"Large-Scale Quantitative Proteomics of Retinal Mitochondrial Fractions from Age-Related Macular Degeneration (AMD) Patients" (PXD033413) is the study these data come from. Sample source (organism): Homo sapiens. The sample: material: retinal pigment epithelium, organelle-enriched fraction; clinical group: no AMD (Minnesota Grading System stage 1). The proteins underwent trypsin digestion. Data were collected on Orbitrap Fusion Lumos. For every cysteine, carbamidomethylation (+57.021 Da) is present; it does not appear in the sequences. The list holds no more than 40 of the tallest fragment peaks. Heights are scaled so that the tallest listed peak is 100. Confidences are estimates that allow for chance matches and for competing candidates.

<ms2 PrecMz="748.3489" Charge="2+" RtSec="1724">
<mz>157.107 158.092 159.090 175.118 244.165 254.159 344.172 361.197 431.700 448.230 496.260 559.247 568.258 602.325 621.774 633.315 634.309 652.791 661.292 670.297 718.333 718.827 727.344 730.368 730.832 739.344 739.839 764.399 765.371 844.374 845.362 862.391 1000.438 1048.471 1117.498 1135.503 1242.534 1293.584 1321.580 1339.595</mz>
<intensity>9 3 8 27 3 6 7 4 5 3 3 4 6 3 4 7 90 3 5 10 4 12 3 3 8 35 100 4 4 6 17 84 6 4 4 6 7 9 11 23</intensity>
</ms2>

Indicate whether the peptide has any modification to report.
Negative.

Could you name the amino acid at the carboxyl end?
Arginine, i.e. R.

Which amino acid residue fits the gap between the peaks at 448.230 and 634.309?
The residue matching the gap of 186.079 is tryptophan (W), residue mass 186.079.

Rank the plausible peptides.
#1 RPGGQHGGDWSWR (high, 99%)

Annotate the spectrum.
y1-H2O = 157.11; y1-NH3 = 158.09; Imm-W = 159.09; y1 = 175.12; b2 = 254.16; y2-NH3 = 344.17; y2 = 361.20; b9++ = 431.70; y3 = 448.23; b5 = 496.26; b11-H2O++ = 559.25; b11++ = 568.26; y11++ = 621.77; b6 = 633.32; y4 = 634.31; b12++ = 661.29; y12++ = 670.30; p-H2O++ = 739.34; p-NH3++ = 739.84; b9-H2O = 844.37; b9-NH3 = 845.36; b9 = 862.39; y8 = 1000.44; b10 = 1048.47; b11-H2O = 1117.50; b11 = 1135.50; y11 = 1242.53; a12 = 1293.58; b12 = 1321.58; y12 = 1339.60

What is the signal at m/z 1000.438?
For m/z 1000.438, the assignment is y8: the last 8 residues (HGGDWSWR), charge 1+.

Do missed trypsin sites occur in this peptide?
The peptide contains none.